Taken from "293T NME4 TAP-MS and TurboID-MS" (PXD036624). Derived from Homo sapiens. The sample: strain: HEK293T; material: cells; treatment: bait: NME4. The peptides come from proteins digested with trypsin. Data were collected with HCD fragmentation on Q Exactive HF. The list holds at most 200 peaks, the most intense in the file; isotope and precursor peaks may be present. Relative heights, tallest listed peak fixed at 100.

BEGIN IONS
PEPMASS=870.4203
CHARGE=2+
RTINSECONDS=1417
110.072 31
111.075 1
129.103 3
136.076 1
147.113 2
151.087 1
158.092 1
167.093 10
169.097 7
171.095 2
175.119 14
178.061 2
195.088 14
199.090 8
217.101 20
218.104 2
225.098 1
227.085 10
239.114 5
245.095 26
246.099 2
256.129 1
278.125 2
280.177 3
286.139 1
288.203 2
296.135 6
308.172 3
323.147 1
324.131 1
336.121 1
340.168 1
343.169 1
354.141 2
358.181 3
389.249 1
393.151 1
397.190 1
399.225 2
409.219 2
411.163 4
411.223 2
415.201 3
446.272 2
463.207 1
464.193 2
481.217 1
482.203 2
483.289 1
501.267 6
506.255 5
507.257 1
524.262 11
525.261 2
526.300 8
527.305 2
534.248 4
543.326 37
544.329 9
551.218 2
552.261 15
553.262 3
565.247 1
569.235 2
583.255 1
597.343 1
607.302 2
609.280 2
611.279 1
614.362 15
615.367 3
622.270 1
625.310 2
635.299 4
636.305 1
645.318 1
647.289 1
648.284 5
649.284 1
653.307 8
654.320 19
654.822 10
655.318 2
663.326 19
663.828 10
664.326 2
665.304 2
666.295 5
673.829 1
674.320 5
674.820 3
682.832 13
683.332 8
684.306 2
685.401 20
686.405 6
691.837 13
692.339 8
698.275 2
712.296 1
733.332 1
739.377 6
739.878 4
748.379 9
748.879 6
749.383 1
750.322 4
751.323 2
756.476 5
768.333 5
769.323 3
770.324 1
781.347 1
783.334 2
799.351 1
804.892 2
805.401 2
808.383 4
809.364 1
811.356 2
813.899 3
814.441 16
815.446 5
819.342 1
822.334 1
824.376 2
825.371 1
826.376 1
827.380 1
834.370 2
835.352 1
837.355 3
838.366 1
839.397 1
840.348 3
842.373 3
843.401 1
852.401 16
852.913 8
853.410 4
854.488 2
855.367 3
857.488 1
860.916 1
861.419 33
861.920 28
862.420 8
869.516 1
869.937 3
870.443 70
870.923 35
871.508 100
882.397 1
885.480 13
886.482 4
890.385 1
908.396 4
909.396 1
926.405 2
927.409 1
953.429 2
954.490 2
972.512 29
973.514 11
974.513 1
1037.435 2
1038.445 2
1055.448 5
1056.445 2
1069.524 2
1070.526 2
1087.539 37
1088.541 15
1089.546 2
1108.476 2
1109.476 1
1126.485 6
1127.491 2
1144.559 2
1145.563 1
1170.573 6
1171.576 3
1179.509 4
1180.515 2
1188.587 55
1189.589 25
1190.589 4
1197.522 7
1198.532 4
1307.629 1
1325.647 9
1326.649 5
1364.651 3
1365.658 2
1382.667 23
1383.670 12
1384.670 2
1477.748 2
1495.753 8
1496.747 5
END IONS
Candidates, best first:
1) [+42.0106]-AMIGHTDSAEAAPGTIR, 80%
2) something else, 20%
Peak labels:
175.12,y1
288.20,y2
389.25,y3
446.27,y4
543.33,y5
614.36,y6
685.40,y7
814.44,y8
885.48,y9
972.51,y10
1087.54,y11
1188.59,y12
1325.65,y13
663.33,y13++
1382.67,y14
691.84,y14++
1495.75,y15
748.38,y15++
813.90,y16++
245.10,b2
358.18,b3
415.20,b4
552.26,b5
653.31,b6
768.33,b7
855.37,b8
926.41,b9
1055.45,b10
1126.49,b11
1197.52,b12
158.09,y1-NH3
526.30,y5-NH3
1069.52,y11-H2O
1170.57,y12-H2O
1307.63,y13-H2O
654.32,y13-H2O++
1364.65,y14-H2O
682.83,y14-H2O++
1477.75,y15-H2O
739.38,y15-H2O++
804.89,y16-H2O++
227.09,b2-H2O
340.17,b3-H2O
397.19,b4-H2O
534.25,b5-H2O
635.30,b6-H2O
750.32,b7-H2O
837.36,b8-H2O
908.40,b9-H2O
1037.44,b10-H2O
1108.48,b11-H2O
1179.51,b12-H2O
217.10,a2
524.26,a5
625.31,a6
861.42,precursor-H2O++
167.09,internal-GH-CO
169.10,internal-AP
195.09,internal-GH
239.11,internal-HT
256.13,internal-PGT
278.13,internal-GHT-H2O
296.14,internal-GHT
308.17,internal-IGH
354.14,internal-HTD
409.22,internal-IGHT
411.16,internal-GHTD
110.07,immonium H
111.08,immonium H isotope
218.10,a2 isotope
246.10,b2 isotope
525.26,a5 isotope
527.31,y5-NH3 isotope
544.33,y5 isotope
553.26,b5 isotope
615.37,y6 isotope
636.31,b6-H2O isotope
654.82,y13-H2O++ isotope
655.32,y13-H2O++ 2nd isotope
663.83,y13++ isotope
664.33,y13++ 2nd isotope
683.33,y14-H2O++ isotope
686.41,y7 isotope
692.34,y14++ isotope
739.88,y15-H2O++ isotope
748.88,y15++ isotope
749.38,y15++ 2nd isotope
751.32,b7-H2O isotope
805.40,y16-H2O++ isotope
815.45,y8 isotope
861.92,precursor-H2O++ isotope
862.42,precursor-H2O++ 2nd isotope
886.48,y9 isotope
909.40,b9-H2O isotope
927.41,b9 isotope
973.51,y10 isotope
974.51,y10 2nd isotope
1038.45,b10-H2O isotope
1056.45,b10 isotope
1070.53,y11-H2O isotope
1088.54,y11 isotope
1089.55,y11 2nd isotope
1109.48,b11-H2O isotope
1127.49,b11 isotope
1171.58,y12-H2O isotope
1180.52,b12-H2O isotope
1189.59,y12 isotope
1190.59,y12 2nd isotope
1198.53,b12 isotope
1326.65,y13 isotope
1365.66,y14-H2O isotope
1383.67,y14 isotope
1384.67,y14 2nd isotope
1496.75,y15 isotope